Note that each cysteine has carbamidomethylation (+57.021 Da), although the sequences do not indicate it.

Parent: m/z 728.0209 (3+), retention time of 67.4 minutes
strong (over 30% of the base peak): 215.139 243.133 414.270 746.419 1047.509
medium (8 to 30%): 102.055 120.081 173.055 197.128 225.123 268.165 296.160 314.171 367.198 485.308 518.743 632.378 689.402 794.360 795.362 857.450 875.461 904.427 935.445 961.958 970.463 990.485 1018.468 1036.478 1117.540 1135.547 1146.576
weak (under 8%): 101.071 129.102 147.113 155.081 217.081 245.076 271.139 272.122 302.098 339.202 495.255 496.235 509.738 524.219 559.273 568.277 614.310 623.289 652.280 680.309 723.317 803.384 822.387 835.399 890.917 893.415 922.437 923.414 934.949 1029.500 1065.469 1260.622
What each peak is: imm Q 101.07; a1 102.06; imm F 120.08; y1-H2O 129.10; y1 147.11; int. PG 155.08; int. GD 173.06; a2 215.14; int. DE-CO 217.08; b2-H2O 225.12; b2 243.13; int. DE 245.08; int. PGL 268.17; int. AAQ 271.14; int. VGD 272.12; b3-H2O 296.16; int. GDE 302.10; b3 314.17; int. APGL 339.20; b4-H2O 367.20; y4 414.27; y5 485.31; b5-H2O 495.26; b5-NH3 496.24; b10-H2O²⁺ 509.74; b10²⁺ 518.74; b11-H2O²⁺ 559.27; b11²⁺ 568.28; y6 632.38; y7 689.40; y8 746.42; b8-H2O 803.38; y17²⁺ 835.40; y9-H2O 857.45; y9 875.46; y18-NH3²⁺ 890.92; b9-H2O 904.43; b9 922.44; y19²⁺ 934.95; y19²⁺ isotope 935.45; y20-NH3²⁺ 961.96; y20²⁺ 970.46; y10 990.49; b21²⁺ 1018.47; y11-H2O 1029.50; b10 1036.48; y11 1047.51; b11-H2O 1117.54; b11 1135.55; y12 1146.58; y13 1260.62
Proposed peptides:
1) ELAAQGHNTNVGDEGGFAPGLK, very strong
Elemental formula: C93H144N28O33
Calculated monoisotopic mass: 2181.0451 Da
Precursor mass error: -1.9 ppm
Share of listed intensity explained: 90%

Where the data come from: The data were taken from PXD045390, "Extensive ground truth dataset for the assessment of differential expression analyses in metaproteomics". Digested with trypsin. Which instrument and fragmentation? Orbitrap Exploris 480 and HCD.